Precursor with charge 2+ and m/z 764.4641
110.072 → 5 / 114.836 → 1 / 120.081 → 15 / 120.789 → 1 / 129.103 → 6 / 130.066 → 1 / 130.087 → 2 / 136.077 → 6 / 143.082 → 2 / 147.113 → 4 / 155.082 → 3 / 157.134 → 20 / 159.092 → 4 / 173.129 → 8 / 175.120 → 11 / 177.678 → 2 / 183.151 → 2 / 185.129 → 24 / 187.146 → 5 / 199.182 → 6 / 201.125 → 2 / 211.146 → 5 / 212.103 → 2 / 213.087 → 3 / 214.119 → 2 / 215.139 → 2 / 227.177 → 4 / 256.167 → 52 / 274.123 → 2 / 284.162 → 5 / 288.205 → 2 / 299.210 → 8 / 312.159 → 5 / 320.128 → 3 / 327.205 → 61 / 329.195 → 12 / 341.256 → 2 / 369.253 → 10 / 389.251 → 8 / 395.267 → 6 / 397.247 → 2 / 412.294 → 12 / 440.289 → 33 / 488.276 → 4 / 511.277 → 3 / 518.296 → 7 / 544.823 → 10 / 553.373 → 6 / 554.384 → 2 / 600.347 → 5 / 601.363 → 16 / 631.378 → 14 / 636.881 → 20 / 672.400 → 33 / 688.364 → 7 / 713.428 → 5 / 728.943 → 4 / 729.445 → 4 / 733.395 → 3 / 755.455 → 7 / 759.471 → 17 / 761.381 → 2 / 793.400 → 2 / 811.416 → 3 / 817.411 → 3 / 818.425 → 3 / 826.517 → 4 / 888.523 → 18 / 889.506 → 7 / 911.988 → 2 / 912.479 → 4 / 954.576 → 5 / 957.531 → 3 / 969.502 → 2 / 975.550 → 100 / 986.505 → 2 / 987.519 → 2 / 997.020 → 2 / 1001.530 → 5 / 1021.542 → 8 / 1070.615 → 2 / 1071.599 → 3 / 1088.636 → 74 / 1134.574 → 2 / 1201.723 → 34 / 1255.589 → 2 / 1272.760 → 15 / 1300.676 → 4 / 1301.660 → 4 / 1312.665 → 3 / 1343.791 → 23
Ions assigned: 175.120 is y1, 288.205 is y2, 389.251 is y3, 518.296 is y4, 631.378 is y5, 759.471 is y6, 888.523 is y7, 975.550 is y8, 488.276 is y8 2+, 1088.636 is y9, 544.823 is y9 2+, 1201.723 is y10, 601.363 is y10 2+, 1272.760 is y11, 636.881 is y11 2+, 1343.791 is y12, 672.400 is y12 2+, 728.943 is y13 2+, 185.129 is b2, 256.167 is b3, 327.205 is b4, 440.289 is b5, 553.373 is b6, 1070.615 is y9-H2O, 1071.599 is y9-NH3, 157.134 is a2, 299.210 is a4, 412.294 is a5, 755.455 is p-H2O 2+, 143.082 is internal AA, 173.129 is internal IS-CO, 187.146 is internal TL-CO, 201.125 is internal IS, 215.139 is internal TL, 369.253 is internal IAAL, 729.445 is y13 2+ iso1
Possible identities: {"AIAALISEKLETLR": "99%"}
Mods: none
Theoretical neutral mass: 1526.9032 Da
Share of listed intensity explained: 76%
Cleavages seen: 13 of 13
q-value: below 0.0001
Taxon: Homo sapiens
Measured neutral mass: 1526.914 Da
Residues the ladder does not order: none
Looks chimeric with: LLGC(+57.02)EQLLTAVPGR/2 at m/z 763.93, with 227.177 is b2, 329.195 is y3, 600.347 is y6, 826.517 is y8, 954.576 is y9, 1300.676 is y12

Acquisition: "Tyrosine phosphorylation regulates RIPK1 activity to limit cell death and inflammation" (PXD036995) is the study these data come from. The sample derives from Homo sapiens. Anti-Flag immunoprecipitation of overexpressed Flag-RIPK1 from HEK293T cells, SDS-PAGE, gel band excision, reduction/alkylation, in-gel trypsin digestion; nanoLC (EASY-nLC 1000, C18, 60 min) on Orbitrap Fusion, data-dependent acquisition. The sample: strain: HEK293T; material: cells; genotype: overexpression of Flag-tagged human RIPK1; treatment: anti-Flag pull-down of Flag-RIPK1; extract: anti-Flag immunoprecipitate, in-gel tryptic digest. The proteins had been digested by trypsin. Fragment spectra were generated by HCD and measured on Orbitrap Fusion.